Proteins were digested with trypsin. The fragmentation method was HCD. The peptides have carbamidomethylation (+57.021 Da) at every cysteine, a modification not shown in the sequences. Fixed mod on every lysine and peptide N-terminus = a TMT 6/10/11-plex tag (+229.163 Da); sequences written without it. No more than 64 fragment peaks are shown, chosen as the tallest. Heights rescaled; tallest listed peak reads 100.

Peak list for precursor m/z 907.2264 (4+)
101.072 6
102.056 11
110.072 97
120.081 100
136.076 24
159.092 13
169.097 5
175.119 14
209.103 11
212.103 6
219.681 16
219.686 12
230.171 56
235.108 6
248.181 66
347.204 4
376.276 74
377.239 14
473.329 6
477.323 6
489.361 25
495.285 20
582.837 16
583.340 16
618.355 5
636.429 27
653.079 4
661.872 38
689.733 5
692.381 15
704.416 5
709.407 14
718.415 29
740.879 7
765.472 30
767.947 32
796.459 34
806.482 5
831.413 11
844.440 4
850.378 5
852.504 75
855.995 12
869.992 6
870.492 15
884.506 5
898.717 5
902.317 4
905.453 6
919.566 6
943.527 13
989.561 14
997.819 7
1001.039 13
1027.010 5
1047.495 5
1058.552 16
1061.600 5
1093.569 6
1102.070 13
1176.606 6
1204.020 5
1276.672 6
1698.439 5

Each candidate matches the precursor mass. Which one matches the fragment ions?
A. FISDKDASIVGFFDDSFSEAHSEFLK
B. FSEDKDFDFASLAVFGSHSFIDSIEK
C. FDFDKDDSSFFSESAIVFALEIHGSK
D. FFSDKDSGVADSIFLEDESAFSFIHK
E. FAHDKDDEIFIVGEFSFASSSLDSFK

Answer: A, FISDKDASIVGFFDDSFSEAHSEFLK. Per candidate, the matched b and y ions number 21 for A, 2 for B, 3 for C, 3 for D and 2 for E.

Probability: 99%
Peak labels:
ion	m/z
imm F	120.081
imm H	110.072
y5	852.504
y1	376.276
tag ion	230.171
b8^2	661.872
b11^2	796.459
b10^2	767.947
y4	765.472
b9^2	718.415
y3	636.429
y2	489.361
y6^2	495.285
b15^2	1058.552
b6^2 iso1	583.340
b6^2	582.837
b4	692.381
y6	989.561
b9-18^2	709.407
b1	377.239
b13^2	943.527
b16^2	1102.070
b14^2	1001.039
imm E	102.056
int(AH)	209.103
y9	1276.672
int(SF)	235.108
b12^2	869.992
b7^2	618.355